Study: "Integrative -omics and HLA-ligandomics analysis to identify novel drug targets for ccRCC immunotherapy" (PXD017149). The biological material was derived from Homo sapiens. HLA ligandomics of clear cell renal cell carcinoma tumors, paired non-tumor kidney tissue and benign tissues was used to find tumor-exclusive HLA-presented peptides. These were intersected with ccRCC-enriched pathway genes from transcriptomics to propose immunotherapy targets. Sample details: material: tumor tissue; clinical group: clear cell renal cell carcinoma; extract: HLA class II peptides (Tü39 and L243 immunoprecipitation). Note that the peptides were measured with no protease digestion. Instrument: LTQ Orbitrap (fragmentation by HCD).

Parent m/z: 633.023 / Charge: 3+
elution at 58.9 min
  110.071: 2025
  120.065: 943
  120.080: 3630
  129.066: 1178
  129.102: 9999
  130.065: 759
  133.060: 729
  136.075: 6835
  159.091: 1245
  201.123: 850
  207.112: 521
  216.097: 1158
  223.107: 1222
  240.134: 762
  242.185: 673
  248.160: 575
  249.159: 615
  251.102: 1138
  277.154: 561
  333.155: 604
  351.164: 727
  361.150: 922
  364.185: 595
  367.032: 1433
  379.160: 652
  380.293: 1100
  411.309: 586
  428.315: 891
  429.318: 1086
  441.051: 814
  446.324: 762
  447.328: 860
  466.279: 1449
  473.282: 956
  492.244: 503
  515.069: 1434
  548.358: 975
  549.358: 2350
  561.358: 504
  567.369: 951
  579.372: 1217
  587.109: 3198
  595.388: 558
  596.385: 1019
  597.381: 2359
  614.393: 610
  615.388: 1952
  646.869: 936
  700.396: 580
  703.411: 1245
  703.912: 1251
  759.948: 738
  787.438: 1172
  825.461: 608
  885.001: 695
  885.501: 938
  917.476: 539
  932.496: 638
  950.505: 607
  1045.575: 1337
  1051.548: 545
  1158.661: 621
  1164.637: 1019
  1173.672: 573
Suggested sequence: GASYILKLANRLYGEKT
Estimated probability: 0.99
Modifications: none
Matched intensity: 27%
Backbone bonds with an ion: 9 of 16
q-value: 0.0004
Order not shown by the fragments: G1-A2, A9-E15
Fragment assignments:
  110.071: 2025 (n/a)
  120.065: 943 (y1)
  120.080: 3630 (n/a)
  129.066: 1178 (b2)
  129.102: 9999 (n/a)
  130.065: 759 (n/a)
  133.060: 729 (n/a)
  136.075: 6835 (Y immonium)
  159.091: 1245 (n/a)
  201.123: 850 (n/a)
  207.112: 521 (n/a)
  216.097: 1158 (b3)
  223.107: 1222 (n/a)
  240.134: 762 (n/a)
  242.185: 673 (n/a)
  248.160: 575 (y2)
  249.159: 615 (n/a)
  251.102: 1138 (n/a)
  277.154: 561 (n/a)
  333.155: 604 (n/a)
  351.164: 727 (a4)
  361.150: 922 (b4-H2O)
  364.185: 595 (int(SYI))
  367.032: 1433 (n/a)
  379.160: 652 (b4)
  380.293: 1100 (n/a)
  411.309: 586 (n/a)
  428.315: 891 (n/a)
  429.318: 1086 (n/a)
  441.051: 814 (n/a)
  446.324: 762 (n/a)
  447.328: 860 (n/a)
  466.279: 1449 (n/a)
  473.282: 956 (n/a)
  492.244: 503 (b5)
  515.069: 1434 (n/a)
  548.358: 975 (n/a)
  549.358: 2350 (n/a)
  561.358: 504 (n/a)
  567.369: 951 (n/a)
  579.372: 1217 (n/a)
  587.109: 3198 (n/a)
  595.388: 558 (n/a)
  596.385: 1019 (n/a)
  597.381: 2359 (n/a)
  614.393: 610 (n/a)
  615.388: 1952 (n/a)
  646.869: 936 (y11++)
  700.396: 580 (n/a)
  703.411: 1245 (y12++)
  703.912: 1251 (y12++ isotope)
  759.948: 738 (y13++)
  787.438: 1172 (n/a)
  825.461: 608 (b15++)
  885.001: 695 (y15++)
  885.501: 938 (y15++ isotope)
  917.476: 539 (n/a)
  932.496: 638 (n/a)
  950.505: 607 (n/a)
  1045.575: 1337 (n/a)
  1051.548: 545 (y9)
  1158.661: 621 (n/a)
  1164.637: 1019 (y10)
  1173.672: 573 (n/a)